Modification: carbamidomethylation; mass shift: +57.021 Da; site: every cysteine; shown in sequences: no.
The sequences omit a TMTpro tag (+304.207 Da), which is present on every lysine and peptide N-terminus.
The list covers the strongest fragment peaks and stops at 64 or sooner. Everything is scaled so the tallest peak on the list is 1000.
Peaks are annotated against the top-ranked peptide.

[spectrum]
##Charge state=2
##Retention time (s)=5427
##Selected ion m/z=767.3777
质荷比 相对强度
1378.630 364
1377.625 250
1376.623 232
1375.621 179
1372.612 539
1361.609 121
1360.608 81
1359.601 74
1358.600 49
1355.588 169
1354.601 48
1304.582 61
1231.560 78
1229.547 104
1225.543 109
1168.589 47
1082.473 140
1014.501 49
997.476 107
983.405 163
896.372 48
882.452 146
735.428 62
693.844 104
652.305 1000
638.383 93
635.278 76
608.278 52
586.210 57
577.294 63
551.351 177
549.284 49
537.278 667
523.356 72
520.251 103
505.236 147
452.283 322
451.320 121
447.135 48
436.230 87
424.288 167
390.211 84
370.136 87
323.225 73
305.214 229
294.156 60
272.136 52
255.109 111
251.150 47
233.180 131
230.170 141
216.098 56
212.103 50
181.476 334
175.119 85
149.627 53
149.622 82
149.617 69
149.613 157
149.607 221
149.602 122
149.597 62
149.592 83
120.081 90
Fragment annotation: y(4) 537.278, y(5) 652.305, y(7) 896.372, y(8) 983.405, y(9) 1082.473, b(1) 452.283, b(2) 551.351, b(3) 638.383, b(5) 882.452, b(6) 997.476, b(7)++ 577.294, y(4)-NH3 520.251, y(5)-NH3 635.278, a(1) 424.288, a(2) 523.356, int(SEDD) 447.135, Imm-F 120.081, intact tag 305.214
Peptide: FVSEDDRNTF
Conf.: 99%
Alternative assignments: n/a
Chemical formula: C61[13C]7H101N15[15N]2O23
Explained intensity: 41%
Protein: Heat shock 70 kDa protein 4 (Hspa4, Q61316)
Position in protein: 640-649
Species: Mus musculus
Termini: one end was not made by the enzyme

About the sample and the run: The study's record names Homo sapiens and Mus musculus. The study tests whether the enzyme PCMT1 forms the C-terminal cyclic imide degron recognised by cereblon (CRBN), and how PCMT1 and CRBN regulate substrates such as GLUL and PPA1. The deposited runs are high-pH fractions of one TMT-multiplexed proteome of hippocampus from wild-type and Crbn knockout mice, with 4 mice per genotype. Recorded for this sample: run type: fraction series; material: hippocampus; tmt channels: wild type and Crbn knockout mice (4 each); fraction: 14. Digestion enzyme: trypsin. Mass spectrometer: Orbitrap Eclipse. Fragmentation method: HCD.